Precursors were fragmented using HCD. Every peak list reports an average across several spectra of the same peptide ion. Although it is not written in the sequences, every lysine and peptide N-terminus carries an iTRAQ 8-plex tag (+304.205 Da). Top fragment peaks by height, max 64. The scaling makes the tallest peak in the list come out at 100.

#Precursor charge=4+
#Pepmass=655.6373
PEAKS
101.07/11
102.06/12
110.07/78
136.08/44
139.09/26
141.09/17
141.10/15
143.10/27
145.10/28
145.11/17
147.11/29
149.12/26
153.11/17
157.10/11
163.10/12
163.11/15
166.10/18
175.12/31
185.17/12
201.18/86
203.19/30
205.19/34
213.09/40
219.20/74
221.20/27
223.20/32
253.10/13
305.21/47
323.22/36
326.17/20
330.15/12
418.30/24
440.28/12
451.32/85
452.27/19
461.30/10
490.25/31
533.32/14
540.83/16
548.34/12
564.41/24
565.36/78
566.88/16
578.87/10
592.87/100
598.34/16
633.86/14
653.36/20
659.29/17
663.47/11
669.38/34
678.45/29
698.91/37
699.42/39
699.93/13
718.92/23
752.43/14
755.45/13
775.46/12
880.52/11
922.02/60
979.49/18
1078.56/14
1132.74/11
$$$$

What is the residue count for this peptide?
15 amino acid residues.

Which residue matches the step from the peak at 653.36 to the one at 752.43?
Observed difference: 99.07. Matching residue: valine (V). Residue mass: 99.07.

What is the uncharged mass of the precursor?
2618.520 Da, obtained as 4 × (m/z − 1.00728).

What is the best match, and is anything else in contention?
FSNVKPDLFADVINK [confident]

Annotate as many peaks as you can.
305.21 [tag ion], 326.17 [internal PDL], 451.32 [y1], 548.34 [y2-NH3], 565.36 [y2], 592.87 [b5(2+)], 653.36 [b3], 678.45 [y3], 698.91 [b7(2+)], 699.42 [b7(2+)+i], 699.93 [b7(2+)+2i], 752.43 [b4], 755.45 [b8(2+)], 922.02 [b11(2+)]

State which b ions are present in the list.
b3, b4, b5, b7, b8 and b11.

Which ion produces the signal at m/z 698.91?
m/z 698.91 is b7(2+): the first 7 residues (FSNVKPD), charge 2+.

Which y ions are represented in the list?
y1, y2 and y3.